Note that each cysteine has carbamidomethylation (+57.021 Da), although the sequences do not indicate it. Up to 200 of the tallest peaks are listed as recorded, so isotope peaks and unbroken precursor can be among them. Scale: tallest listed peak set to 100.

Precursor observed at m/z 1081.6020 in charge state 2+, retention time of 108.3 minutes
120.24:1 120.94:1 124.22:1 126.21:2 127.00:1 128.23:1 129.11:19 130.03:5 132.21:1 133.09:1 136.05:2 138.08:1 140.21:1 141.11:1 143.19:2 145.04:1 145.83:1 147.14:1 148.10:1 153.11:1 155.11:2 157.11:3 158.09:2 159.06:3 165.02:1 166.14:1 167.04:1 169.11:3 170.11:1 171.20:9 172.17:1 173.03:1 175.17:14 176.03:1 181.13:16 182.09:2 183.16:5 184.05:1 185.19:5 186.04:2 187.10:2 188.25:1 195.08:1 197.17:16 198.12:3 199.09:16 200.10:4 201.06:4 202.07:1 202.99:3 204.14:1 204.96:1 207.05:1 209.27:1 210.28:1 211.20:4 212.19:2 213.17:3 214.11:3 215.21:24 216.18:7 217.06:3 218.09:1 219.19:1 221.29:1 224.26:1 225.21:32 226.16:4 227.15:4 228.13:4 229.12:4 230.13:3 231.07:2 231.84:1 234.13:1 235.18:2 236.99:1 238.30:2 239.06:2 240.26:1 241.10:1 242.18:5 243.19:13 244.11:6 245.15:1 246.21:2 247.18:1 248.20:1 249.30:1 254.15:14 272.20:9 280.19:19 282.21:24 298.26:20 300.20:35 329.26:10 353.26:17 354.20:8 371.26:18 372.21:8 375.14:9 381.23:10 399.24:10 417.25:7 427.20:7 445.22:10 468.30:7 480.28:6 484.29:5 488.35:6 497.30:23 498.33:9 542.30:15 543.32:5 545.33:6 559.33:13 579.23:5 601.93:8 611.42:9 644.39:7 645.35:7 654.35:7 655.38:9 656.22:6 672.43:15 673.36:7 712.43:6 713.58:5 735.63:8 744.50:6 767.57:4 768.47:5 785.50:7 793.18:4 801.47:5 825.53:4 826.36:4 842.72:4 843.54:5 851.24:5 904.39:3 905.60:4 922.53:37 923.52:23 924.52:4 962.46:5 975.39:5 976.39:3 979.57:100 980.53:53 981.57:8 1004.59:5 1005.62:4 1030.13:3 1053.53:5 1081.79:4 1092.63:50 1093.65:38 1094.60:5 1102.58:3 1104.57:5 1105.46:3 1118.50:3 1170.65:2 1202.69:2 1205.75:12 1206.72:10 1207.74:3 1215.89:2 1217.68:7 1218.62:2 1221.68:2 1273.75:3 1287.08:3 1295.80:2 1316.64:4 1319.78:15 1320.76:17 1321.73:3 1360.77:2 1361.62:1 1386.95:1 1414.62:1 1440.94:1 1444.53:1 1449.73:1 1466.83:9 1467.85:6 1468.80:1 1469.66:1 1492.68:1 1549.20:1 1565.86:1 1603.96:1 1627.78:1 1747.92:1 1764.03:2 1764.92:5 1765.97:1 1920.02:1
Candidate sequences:
#1 EIGVPTVFNLLGPLTNPAGPR, near certain, 99%
Modifications: none | Calculated monoisotopic mass: 2161.1895 Da | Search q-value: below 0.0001 | Protein match: Anthranilate phosphoribosyltransferase (trpD, A0R048) | Taxon: Mycolicibacterium smegmatis
Matched peaks:
175.17,y1
329.26,y3
497.30,y5
611.42,y6
712.43,y7
922.53,y9
979.57,y10
1092.63,y11
1205.75,y12
1319.78,y13
1466.83,y14
243.19,b2
300.20,b3
399.24,b4
843.54,b8
157.11,y1-18
254.15,y2-18
480.28,y5-17
905.60,y9-17
962.46,y10-17
225.21,b2-18
282.21,b3-18
381.23,b4-18
1053.53,b10-17
1320.76,b13-17
215.21,a2
371.26,a4
468.30,a5
272.20,y2 or a3
498.33,y5 iso1
923.52,y9 iso1
980.53,y10 iso1
1093.65,y11 iso1
1206.72,y12 iso1
1321.73,b13-17 iso1
1467.85,y14 iso1

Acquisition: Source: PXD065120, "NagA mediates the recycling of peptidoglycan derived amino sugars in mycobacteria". Biological source: Mycolicibacterium smegmatis. The protease used was trypsin. The peptides were measured on Orbitrap Fusion. The fragment scans are low resolution (about ±0.5 m/z).